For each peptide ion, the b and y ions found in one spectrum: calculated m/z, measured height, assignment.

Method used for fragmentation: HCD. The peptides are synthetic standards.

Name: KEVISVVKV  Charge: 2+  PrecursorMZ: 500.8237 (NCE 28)
m/z 118.086; I 61; id y1
m/z 246.181; I 734; id y2
m/z 258.145; I 102; id b2
m/z 345.250; I 163; id y3
m/z 357.213; I 184; id b3
m/z 442.284; I 61; id b8++
m/z 444.318; I 41; id y4
m/z 470.297; I 143; id b4
m/z 531.350; I 224; id y5
m/z 557.329; I 82; id b5
m/z 644.434; I 245; id y6
m/z 656.398; I 448; id b6
m/z 743.503; I 448; id y7
m/z 755.466; I 999; id b7
m/z 872.545; I 469; id y8
m/z 883.561; I 61; id b8

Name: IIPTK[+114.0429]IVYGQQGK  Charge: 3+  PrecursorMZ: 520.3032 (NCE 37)
m/z 147.113; I 210; id y1
m/z 204.134; I 270; id y2
m/z 227.175; I 310; id b2
m/z 332.193; I 210; id y3
m/z 390.206; I 90; id y7++
m/z 460.251; I 70; id y4
m/z 517.273; I 649; id y5
m/z 618.341; I 50; id y10++
m/z 666.867; I 200; id y11++
m/z 680.336; I 999; id y6
m/z 779.405; I 529; id y7
m/z 892.489; I 330; id y8
m/z 1134.627; I 130; id y9
m/z 1235.674; I 60; id y10

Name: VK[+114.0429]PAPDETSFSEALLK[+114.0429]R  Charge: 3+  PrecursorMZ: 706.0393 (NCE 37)
m/z 175.119; I 330; id y1
m/z 342.214; I 290; id b2
m/z 417.257; I 250; id y2
m/z 426.217; I 50; id b7++
m/z 476.740; I 20; id b8++
m/z 510.303; I 190; id b4
m/z 530.341; I 460; id y3
m/z 643.425; I 480; id y4
m/z 714.462; I 739; id y5
m/z 722.383; I 100; id b6
m/z 803.907; I 60; id y13++
m/z 839.426; I 30; id y14++
m/z 843.505; I 450; id y6
m/z 851.426; I 150; id b7
m/z 930.537; I 999; id y7
m/z 952.473; I 50; id b8
m/z 1039.505; I 60; id b9
m/z 1077.605; I 370; id y8
m/z 1164.637; I 310; id y9
m/z 1265.685; I 140; id y10
m/z 1394.727; I 40; id y11
m/z 1509.754; I 60; id y12
m/z 1606.807; I 60; id y13

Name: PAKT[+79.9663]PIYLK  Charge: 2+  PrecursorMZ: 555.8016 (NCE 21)
m/z 147.113; I 430; id y1
m/z 169.097; I 260; id b2
m/z 260.197; I 200; id y2
m/z 297.192; I 280; id b3
m/z 407.709; I 100; id y6++
m/z 423.260; I 280; id y3
m/z 471.757; I 360; id y7++
m/z 478.206; I 320; id b4
m/z 482.749; I 140; id b8++
m/z 633.397; I 999; id y5
m/z 688.343; I 200; id b6
m/z 814.411; I 200; id y6
m/z 851.406; I 160; id b7
m/z 942.506; I 280; id y7
m/z 964.490; I 440; id b8
m/z 1013.543; I 170; id y8